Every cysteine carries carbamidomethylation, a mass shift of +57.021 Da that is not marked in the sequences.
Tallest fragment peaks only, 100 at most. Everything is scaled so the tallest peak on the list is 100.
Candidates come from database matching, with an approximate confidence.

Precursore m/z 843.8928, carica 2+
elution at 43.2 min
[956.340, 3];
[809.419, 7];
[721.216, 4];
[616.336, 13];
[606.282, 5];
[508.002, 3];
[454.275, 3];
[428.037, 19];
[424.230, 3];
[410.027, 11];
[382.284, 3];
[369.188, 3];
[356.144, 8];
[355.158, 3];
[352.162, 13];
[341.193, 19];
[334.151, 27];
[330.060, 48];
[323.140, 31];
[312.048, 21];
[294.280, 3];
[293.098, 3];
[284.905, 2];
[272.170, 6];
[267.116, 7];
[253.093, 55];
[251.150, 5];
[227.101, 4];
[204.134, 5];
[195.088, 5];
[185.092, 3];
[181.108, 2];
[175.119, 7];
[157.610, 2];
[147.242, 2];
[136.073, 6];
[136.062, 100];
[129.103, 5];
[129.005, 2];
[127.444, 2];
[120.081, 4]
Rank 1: HDVFESYPEELHGK, 0.90
Modifications: none
Explained intensity: 32%
Bond coverage: 6 of 13
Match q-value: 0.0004
Measured neutral mass: 1685.771 Da
Marked peaks: 253.093 b2 | 334.151 b3-H2O | 341.193 y3 | 352.162 b3 | 356.144 internal PEE | 809.419 y7 | 136.073 Y immonium | 204.134 y2 | 129.103 y1-H2O | 120.081 F immonium | 454.275 y4

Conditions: Protein digestion was performed with trypsin.